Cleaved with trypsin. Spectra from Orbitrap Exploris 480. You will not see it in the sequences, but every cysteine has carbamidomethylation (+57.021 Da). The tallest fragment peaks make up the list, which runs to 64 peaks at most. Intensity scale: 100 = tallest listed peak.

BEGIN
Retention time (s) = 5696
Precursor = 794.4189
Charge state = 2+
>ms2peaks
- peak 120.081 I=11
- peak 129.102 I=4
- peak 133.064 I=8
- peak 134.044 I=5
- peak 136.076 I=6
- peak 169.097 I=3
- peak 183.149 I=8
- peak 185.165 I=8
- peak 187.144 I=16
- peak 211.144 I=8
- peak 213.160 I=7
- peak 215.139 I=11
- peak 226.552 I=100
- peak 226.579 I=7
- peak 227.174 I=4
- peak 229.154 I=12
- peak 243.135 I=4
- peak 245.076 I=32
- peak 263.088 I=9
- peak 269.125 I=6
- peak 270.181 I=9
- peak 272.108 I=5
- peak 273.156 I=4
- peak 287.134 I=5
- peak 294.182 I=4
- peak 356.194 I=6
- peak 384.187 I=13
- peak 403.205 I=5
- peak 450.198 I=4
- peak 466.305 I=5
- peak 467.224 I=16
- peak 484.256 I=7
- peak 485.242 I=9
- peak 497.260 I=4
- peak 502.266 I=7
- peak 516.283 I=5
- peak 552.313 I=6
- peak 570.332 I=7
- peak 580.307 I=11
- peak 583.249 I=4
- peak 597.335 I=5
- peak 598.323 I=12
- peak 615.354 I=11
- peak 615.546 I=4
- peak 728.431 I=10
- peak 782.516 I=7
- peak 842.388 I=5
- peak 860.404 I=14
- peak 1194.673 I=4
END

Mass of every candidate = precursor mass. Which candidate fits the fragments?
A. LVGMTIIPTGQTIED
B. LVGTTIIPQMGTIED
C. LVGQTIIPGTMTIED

Candidate A, LVGMTIIPTGQTIED. Matched b and y ions: 8 for A, 4 for B and 4 for C.

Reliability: 99%
Explained peaks:
- y2-H2O+, 245.08
- y8+, 860.40
- internal PTGQ, 384.19
- internal PTGQTI, 598.32
- b6+, 615.35
- b7+, 728.43
- y2+, 263.09
- b3+, 270.18
- a2+, 185.17
- b2+, 213.16
- b5-H2O+, 484.26
- b5+, 502.27
- internal TGQ-H2O, 269.13
- b6-H2O+, 597.34
- y1+, 134.04
- y8-H2O+, 842.39
- internal TGQ, 287.13
- b12-H2O+, 1194.67